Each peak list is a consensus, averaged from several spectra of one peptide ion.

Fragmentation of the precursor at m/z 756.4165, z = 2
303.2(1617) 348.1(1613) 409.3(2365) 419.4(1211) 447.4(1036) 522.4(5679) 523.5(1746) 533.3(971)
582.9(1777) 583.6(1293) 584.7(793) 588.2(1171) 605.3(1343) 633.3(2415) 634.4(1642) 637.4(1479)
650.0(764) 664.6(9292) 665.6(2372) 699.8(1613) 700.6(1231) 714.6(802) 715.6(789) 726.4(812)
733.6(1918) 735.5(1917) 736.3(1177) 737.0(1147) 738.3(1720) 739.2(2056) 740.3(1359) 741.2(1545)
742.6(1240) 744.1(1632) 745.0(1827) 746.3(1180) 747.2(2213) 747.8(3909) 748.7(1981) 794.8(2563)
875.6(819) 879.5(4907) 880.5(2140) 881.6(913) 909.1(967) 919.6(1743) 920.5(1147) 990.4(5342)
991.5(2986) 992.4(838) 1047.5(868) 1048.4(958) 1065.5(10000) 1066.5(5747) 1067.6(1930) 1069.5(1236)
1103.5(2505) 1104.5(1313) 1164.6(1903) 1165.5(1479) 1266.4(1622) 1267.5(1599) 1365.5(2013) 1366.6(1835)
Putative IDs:
1. LAYVWKNDIYVK - 0.99
Modified residues: none | Elemental formula: C74H110N16O18 | From protein: Dipeptidyl peptidase 4 (Dpp4, P14740) | Position in protein: 162-173
Ions assigned: y3 at 409.3; y4 at 522.4; y5 at 637.4; y7 at 879.5; y8 at 1065.5; y8++ at 533.3; y9 at 1164.6; y9++ at 582.9; y10++ at 664.6; y11++ at 699.8; b3 at 348.1; b4 at 447.4; b5 at 633.3; b7 at 875.6; b8 at 990.4; b9 at 1103.5; b11 at 1365.5; y8-H2O at 1047.5; a5 at 605.3; parent-H2O++ at 747.8; y4 iso1 at 523.5; y7 iso1 at 880.5; b8 iso1 at 991.5; y8 iso1 at 1066.5; b9 iso1 at 1104.5; y9 iso1 at 1165.5; b11 iso1 at 1366.6

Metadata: This one is from Rattus norvegicus. Acquired with CID fragmentation. Fragment tolerance: 0.5 m/z.